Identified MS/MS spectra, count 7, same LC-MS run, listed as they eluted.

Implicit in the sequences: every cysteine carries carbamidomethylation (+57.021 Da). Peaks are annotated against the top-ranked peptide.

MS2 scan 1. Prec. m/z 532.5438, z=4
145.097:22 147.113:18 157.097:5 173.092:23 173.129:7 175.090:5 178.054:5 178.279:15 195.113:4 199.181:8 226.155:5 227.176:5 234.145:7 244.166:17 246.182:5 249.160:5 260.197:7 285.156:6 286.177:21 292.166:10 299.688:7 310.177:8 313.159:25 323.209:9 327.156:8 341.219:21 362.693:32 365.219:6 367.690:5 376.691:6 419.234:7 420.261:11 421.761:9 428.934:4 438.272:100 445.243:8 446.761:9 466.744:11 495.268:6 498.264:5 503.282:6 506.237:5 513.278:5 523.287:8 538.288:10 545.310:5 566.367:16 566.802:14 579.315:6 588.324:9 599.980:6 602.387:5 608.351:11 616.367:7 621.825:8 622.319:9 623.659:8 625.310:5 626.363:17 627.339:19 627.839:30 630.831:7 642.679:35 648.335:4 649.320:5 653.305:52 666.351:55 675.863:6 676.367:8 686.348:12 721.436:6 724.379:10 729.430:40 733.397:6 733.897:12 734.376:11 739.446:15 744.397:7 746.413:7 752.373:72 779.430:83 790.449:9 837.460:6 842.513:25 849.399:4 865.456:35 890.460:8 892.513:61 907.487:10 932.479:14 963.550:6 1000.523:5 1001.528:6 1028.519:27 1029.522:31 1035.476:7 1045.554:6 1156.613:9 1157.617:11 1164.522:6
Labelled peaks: 147.113 -> y1 +K, 746.413 -> y6, 932.479 -> y8 +GE, 466.744 -> y8^2, 1045.554 -> y9 +I, 523.287 -> y9^2, 566.802 -> y10^2 +S, 630.831 -> y11^2 +Q, 513.278 -> b4, 626.363 -> b5 +L, 739.446 -> b6 +L, 621.825 -> y11-H2O^2, 622.319 -> y11-NH3^2, 686.348 -> y12-NH3^2, 495.268 -> b4-H2O, 608.351 -> b5-H2O, 721.436 -> b6-H2O
Possible peptides:
* ENRLLLQQSIGETNVERK - 0.90
Formula: C89H155N29O31
Further peaks fit a co-eluting peptide: TAIIQYEVK, charge 2, m/z 532.80; its peaks: 173.092 -> b2, 246.182 -> y2, 286.177 -> b3, 538.288 -> y4, 666.351 -> y5, 779.430 -> y6, 892.513 -> y7, 963.550 -> y8

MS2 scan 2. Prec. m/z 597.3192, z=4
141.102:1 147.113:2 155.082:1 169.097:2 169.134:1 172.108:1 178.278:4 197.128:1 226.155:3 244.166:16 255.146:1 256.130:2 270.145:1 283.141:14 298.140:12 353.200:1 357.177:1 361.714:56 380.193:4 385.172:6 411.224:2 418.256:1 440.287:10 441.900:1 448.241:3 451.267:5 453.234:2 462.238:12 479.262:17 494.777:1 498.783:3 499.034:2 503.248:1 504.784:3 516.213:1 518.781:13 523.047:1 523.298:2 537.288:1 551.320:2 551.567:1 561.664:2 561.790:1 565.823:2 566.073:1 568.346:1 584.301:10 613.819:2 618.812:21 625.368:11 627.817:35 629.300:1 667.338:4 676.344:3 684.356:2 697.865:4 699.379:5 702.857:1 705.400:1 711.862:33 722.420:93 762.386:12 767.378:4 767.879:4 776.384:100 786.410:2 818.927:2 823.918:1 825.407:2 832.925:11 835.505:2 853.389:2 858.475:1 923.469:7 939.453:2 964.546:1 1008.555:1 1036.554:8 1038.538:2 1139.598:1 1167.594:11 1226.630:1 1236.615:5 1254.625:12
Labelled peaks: 147.113 -> y1 +K, 244.166 -> y2 +P, 440.287 -> y4 +PV, 568.346 -> y5 +Q, 625.368 -> y6 +G, 722.420 -> y7 +P, 361.714 -> y7^2, 835.505 -> y8 +I, 418.256 -> y8^2, 964.546 -> y9 +E, 172.108 -> b3^2 +VSR, 699.379 -> b6 +NLE, 786.410 -> b7 +S, 923.469 -> b8 +H, 462.238 -> b8^2, 1036.554 -> b9 +L, 518.781 -> b9^2, 1167.594 -> b10 +M, 584.301 -> b10^2, 1254.625 -> b11 +S, 627.817 -> b11^2, 676.344 -> b12^2 +P, 711.862 -> b13^2 +A, 776.384 -> b14^2 +E, 832.925 -> b15^2 +I, 226.155 -> y2-H2O, 551.320 -> y5-NH3, 705.400 -> y7-NH3, 353.200 -> y7-NH3^2, 169.097 -> b2-H2O, 453.234 -> b8-H2O^2, 1236.615 -> b11-H2O, 618.812 -> b11-H2O^2, 667.338 -> b12-H2O^2, 702.857 -> b13-H2O^2, 767.378 -> b14-H2O^2, 823.918 -> b15-H2O^2, 1008.555 -> a9, 1139.598 -> a10, 1226.630 -> a11, 155.082 -> int(PG), 169.134 -> int(PV-CO), 197.128 -> int(PV), 256.130 -> int(SPA), 283.141 -> int(PGQ), 298.140 -> int(PAE), 357.177 -> int(NLE), 380.193 -> int(PGQP), 385.172 -> int(SPAE), 411.224 -> int(PAEI), 479.262 -> int(PGQPV), 767.879 -> b14-H2O^2 M+1
Possible peptides:
* VSRNLESHLMSPAEIPGQPVPK - 0.99
Formula: C104H172N30O32S

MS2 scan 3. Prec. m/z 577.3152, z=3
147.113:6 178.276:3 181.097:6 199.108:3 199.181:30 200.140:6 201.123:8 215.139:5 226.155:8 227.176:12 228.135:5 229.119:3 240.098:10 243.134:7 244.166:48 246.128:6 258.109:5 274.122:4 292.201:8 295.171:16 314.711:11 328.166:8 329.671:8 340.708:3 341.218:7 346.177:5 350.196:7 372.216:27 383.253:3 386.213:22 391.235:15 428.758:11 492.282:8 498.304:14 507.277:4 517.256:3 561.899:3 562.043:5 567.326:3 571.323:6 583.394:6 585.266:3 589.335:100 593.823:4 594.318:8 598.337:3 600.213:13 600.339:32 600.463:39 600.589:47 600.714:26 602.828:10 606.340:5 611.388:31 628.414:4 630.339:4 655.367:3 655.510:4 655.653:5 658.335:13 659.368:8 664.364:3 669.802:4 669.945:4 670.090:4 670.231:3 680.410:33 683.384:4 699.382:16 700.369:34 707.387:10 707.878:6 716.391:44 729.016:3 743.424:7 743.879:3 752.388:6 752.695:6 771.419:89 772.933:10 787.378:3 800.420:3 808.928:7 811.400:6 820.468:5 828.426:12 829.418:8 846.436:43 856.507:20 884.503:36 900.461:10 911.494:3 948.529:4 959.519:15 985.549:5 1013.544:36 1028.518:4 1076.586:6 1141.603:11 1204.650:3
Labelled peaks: 147.113 -> y1 +K, 244.166 -> y2 +P, 391.235 -> y3 +F, 492.282 -> y4 +T, 589.335 -> y5 +P, 295.171 -> y5^2, 846.436 -> y7 +EQ, 959.519 -> y8 +I, 752.388 -> y12^2, 808.928 -> y13^2 +L, 227.176 -> b2 +IL, 498.304 -> b4 +RD, 611.388 -> b5 +I, 771.419 -> b6 +C, 386.213 -> b6^2, 884.503 -> b7 +I, 1013.544 -> b8 +E, 507.277 -> b8^2, 1141.603 -> b9 +Q, 226.155 -> y2-H2O, 571.323 -> y5-H2O, 699.382 -> y6-H2O, 700.369 -> y6-NH3, 350.196 -> y6-H2O^2, 828.426 -> y7-H2O, 800.420 -> y13-NH3^2, 199.181 -> a2, 583.394 -> a5, 743.424 -> a6, 856.507 -> a7, 985.549 -> a8, 181.097 -> int(PT-H2O), 199.108 -> int(PT), 201.123 -> int(DI-CO), 215.139 -> int(IE-CO), 229.119 -> int(DI), 240.098 -> int(EQ-H2O), 243.134 -> int(IE), 246.128 -> int(IC-CO), 258.109 -> int(EQ), 274.122 -> int(IC), 328.166 -> int(PTF-H2O), 346.177 -> int(PTF)
Possible peptides:
* ILRDICIEQPTFPK - 0.99
Formula: C78H128N20O22S

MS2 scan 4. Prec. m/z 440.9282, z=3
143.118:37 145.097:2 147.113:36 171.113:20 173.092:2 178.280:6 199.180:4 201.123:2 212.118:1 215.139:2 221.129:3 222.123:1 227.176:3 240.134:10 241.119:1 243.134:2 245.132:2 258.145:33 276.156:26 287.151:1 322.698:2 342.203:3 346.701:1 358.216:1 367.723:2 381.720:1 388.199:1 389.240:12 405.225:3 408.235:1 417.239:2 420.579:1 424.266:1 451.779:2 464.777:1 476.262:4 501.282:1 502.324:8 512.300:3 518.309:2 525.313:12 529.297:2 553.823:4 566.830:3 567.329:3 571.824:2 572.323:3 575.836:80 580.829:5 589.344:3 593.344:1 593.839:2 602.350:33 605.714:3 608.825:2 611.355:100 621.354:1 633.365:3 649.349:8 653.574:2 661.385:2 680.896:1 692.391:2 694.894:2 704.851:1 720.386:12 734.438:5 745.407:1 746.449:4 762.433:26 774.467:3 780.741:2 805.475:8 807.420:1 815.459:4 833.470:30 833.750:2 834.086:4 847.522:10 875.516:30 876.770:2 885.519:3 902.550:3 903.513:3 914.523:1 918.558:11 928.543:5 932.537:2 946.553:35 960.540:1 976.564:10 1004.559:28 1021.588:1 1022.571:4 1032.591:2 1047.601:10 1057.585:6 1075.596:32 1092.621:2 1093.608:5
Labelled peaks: 147.113 -> y1 +K, 276.156 -> y2 +E, 389.240 -> y3 +L, 502.324 -> y4 +L, 633.365 -> y5 +M, 746.449 -> y6 +L, 902.550 -> y7 +R, 451.779 -> y7^2, 525.313 -> y8^2 +F, 575.836 -> y9^2 +T, 611.355 -> y10^2 +A, 171.113 -> b2 +VA, 932.537 -> b8, 258.145 -> y2-H2O, 885.519 -> y7-NH3, 1032.591 -> y8-NH3, 566.830 -> y9-H2O^2, 567.329 -> y9-NH3^2, 602.350 -> y10-H2O^2, 914.523 -> b8-H2O, 143.118 -> a2, 145.097 -> int(AT-CO), 173.092 -> int(AT), 199.180 -> int(LL-CO), 215.139 -> int(LE-CO), 227.176 -> int(LL), 243.134 -> int(LE), 245.132 -> int(LM), 358.216 -> int(LML), 405.225 -> int(TFR), 476.262 -> int(ATFR), 518.309 -> int(TFRL)
Possible peptides:
* VATFRLMLLEK - 0.99
Formula: C61H105N15O15S

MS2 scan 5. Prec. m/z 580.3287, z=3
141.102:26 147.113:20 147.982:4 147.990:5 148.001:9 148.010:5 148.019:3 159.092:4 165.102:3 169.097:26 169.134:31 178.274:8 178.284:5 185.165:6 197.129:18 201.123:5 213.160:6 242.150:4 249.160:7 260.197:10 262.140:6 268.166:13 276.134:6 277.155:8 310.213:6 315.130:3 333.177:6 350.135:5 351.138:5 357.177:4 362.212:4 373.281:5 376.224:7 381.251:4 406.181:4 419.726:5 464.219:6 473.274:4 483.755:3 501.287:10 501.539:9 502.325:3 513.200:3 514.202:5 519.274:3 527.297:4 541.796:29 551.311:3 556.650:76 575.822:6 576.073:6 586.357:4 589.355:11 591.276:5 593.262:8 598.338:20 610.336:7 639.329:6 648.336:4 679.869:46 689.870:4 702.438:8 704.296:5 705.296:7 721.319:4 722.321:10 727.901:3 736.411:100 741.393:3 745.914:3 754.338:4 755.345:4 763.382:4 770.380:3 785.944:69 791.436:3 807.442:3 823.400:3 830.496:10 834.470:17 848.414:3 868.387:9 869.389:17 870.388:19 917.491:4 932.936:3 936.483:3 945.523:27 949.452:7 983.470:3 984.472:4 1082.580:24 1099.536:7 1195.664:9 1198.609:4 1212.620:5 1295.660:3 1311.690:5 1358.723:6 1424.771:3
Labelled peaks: 147.113 -> y1 +K, 260.197 -> y2 +L, 373.281 -> y3 +L, 502.325 -> y4 +E, 589.355 -> y5 +S, 702.438 -> y6 +L, 830.496 -> y7 +Q, 945.523 -> y8 +D, 1082.580 -> y9 +H, 541.796 -> y9^2, 1195.664 -> y10 +L, 598.338 -> y10^2, 1358.723 -> y11 +Y, 679.869 -> y11^2, 736.411 -> y12^2 +L, 785.944 -> y13^2 +V, 834.470 -> y14^2 +P, 556.650 -> y14^3, 169.097 -> b2 +AP, 268.166 -> b3 +V, 381.251 -> b4 +L, 519.274 -> b9^2, 575.822 -> b10^2 +L, 727.901 -> y12-NH3^2, 141.102 -> a2, 169.134 -> int(PV-CO), 185.165 -> int(VL-CO), 197.129 -> int(PV), 201.123 -> int(LS), 213.160 -> int(VL), 242.150 -> int(QL), 249.160 -> int(LY-CO), 277.155 -> int(LY), 310.213 -> int(PVL), 357.177 -> int(DQL), 376.224 -> int(VLY), 473.274 -> int(PVLY), 527.297 -> int(LYLH), 586.357 -> int(PVLYL)
Possible peptides:
* APVLYLHDQLSELLK - 0.99
Formula: C81H131N19O23

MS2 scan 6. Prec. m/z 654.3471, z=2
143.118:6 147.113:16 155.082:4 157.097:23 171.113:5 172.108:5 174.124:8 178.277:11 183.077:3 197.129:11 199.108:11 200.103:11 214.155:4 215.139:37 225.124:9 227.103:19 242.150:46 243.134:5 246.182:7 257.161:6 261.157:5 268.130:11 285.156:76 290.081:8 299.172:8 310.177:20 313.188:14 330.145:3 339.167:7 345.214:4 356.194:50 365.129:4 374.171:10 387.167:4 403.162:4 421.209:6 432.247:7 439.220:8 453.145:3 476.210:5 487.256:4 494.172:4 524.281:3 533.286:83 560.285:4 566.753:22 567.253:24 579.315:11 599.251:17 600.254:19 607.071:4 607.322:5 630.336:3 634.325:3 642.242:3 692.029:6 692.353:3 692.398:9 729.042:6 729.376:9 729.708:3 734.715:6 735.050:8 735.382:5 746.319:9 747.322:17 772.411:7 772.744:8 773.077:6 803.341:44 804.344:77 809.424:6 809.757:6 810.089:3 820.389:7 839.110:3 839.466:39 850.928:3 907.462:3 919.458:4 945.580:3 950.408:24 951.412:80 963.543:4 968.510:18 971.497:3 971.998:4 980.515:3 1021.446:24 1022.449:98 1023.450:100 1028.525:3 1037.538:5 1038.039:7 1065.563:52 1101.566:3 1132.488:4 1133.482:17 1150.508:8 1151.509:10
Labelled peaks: 147.113 -> y1 +K, 246.182 -> y2 +V, 432.247 -> y4 +GE, 579.315 -> y5 +F, 692.398 -> y6 +L, 839.466 -> y7 +F, 968.510 -> y8 +E, 1065.563 -> y9 +P, 533.286 -> y9^2, 243.134 -> b2 +EI, 729.376 -> b6, 524.281 -> y9-H2O^2, 225.124 -> b2-H2O, 215.139 -> a2, 374.171 -> int(PEF), 487.256 -> int(IPEF), 634.325 -> int(PEFLF)
Possible peptides:
* EIPEFLFGEVK - 0.99
Formula: C63H94N12O18

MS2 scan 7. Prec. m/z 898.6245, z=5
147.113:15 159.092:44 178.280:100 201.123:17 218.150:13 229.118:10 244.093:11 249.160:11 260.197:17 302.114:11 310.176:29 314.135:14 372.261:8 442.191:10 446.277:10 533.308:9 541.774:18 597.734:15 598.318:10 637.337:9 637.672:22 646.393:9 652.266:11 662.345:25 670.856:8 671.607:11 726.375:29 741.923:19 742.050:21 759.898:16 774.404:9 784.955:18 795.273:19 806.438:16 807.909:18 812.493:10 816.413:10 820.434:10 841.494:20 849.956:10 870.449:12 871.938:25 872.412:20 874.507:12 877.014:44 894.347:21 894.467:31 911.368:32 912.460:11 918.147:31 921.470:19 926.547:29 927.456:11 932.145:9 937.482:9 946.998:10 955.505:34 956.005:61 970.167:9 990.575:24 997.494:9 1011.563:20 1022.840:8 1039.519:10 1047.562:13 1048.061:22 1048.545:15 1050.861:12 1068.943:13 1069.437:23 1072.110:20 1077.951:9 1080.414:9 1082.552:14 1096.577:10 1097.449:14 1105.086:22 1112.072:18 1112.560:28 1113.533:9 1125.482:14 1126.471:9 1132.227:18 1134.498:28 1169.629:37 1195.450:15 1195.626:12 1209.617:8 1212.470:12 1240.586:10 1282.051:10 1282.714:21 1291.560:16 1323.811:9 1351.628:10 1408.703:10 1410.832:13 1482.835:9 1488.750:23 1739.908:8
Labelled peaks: 147.113 -> y1 +K, 260.197 -> y2 +I, 446.277 -> y3 +W, 533.308 -> y4 +S, 646.393 -> y5 +L, 874.507 -> y7 +DI, 1011.563 -> y8 +H, 1169.629 -> y10 +SA, 1282.714 -> y11 +I, 1482.835 -> y13 +SL, 741.923 -> y13^2, 806.438 -> y14^2 +E, 849.956 -> y15^2 +S, 955.505 -> y17^2 +PN, 637.337 -> y17^3, 1112.072 -> y20^2 +PTD, 652.266 -> b5, 911.368 -> b7 +CV, 1097.449 -> b8 +W, 1212.470 -> b9 +D, 946.998 -> y17-NH3^2, 795.273 -> b6-NH3, 894.347 -> b7-NH3, 1080.414 -> b8-NH3, 1195.450 -> b9-NH3, 597.734 -> b9-H2O^2, 1068.943 -> b17-NH3^2, 1125.482 -> b18-NH3^2, 1282.051 -> b21-NH3^2, 314.135 -> int(PTD), 159.092 -> imm(W), 956.005 -> y17^2 M+1, 1069.437 -> b17-NH3^2 M+1
Possible peptides:
* QEEHQCVWDQQDLADRDIPTDPNSESLISAHDILSWIK - 0.90
Formula: C193H294N54O68S

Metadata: Species in the dataset: Homo sapiens and Mus musculus. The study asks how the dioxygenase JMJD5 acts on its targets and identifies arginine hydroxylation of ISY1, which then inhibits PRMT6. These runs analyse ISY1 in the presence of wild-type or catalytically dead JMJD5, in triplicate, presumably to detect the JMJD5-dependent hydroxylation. PAC digest on HILIC beads (KingFisher) with trypsin; nanoLC on 25 cm Aurora C18 column, 70 min gradient; Orbitrap Fusion Lumos, DIA mode (45 windows). The sample: genotype: JMJD5 wild type. Cleavage enzyme: trypsin. Acquired on Orbitrap Fusion Lumos with HCD.